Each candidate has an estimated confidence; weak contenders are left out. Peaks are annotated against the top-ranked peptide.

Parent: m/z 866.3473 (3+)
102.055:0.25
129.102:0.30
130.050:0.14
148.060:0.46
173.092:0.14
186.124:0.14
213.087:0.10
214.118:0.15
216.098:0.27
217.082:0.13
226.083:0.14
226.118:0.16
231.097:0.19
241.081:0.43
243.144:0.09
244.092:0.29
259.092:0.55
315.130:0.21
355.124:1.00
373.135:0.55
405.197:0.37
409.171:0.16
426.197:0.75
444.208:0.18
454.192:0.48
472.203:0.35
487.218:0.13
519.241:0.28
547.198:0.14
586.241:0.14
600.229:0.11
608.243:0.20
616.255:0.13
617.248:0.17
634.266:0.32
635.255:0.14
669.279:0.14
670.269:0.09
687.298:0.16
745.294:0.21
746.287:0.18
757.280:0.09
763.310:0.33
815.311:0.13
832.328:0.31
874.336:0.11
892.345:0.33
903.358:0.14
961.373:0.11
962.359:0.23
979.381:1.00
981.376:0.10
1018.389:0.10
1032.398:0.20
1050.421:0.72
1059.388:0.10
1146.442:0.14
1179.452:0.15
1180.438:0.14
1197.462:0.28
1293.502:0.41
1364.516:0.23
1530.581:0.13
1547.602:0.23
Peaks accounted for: 148.060 (y1 +E); 405.197 (y3 +KE); 519.241 (y4 +N); 634.266 (y5 +D); 763.310 (y6 +E); 892.345 (y7 +E); 979.381 (y8 +S); 1050.421 (y9 +A); 1179.452 (y10 +E); 1293.502 (y11 +N); 259.092 (b2 +EE); 373.135 (b3 +N); 472.203 (b4 +V); 586.241 (b5 +N); 687.298 (b6 +T); 1018.389 (b9 +DDT); 1547.602 (b14); 130.050 (y1-H2O); 616.255 (y5-H2O); 617.248 (y5-NH3); 745.294 (y6-H2O); 746.287 (y6-NH3); 874.336 (y7-H2O); 961.373 (y8-H2O); 962.359 (y8-NH3); 1032.398 (y9-H2O); 832.328 (y15-NH3^2); 241.081 (b2-H2O); 355.124 (b3-H2O); 454.192 (b4-H2O); 669.279 (b6-H2O); 670.269 (b6-NH3); 1530.581 (b14-NH3); 102.055 (a1); 231.097 (a2); 444.208 (a4); 173.092 (internal-TA); 186.124 (internal-NV-CO); 214.118 (internal-NV); 216.098 (internal-NT); 217.082 (internal-TD); 226.083 (internal-EN-H2O); 243.144 (internal-NK); 244.092 (internal-EN); 315.130 (internal-ANE)
Match: EENVNTDDTNTANEASEEDNKEE (0.99)
PTMs: none | Elemental formula: C99H153N29O53 | Intensity explained: 78% | Cleavages seen: 16 of 22 | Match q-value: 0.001 | Organism: Mus musculus | Observed mass: 2596.020 Da

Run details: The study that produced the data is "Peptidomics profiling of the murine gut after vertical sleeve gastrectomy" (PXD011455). Sampled organism(s): Mus musculus. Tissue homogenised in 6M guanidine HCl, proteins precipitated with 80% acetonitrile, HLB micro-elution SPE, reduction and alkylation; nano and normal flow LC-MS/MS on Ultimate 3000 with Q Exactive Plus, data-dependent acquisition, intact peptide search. The sample: extract: 80% acetonitrile supernatant, HLB solid phase extraction, reduced and alkylated peptides. The peptides were not produced by a protease digestion step.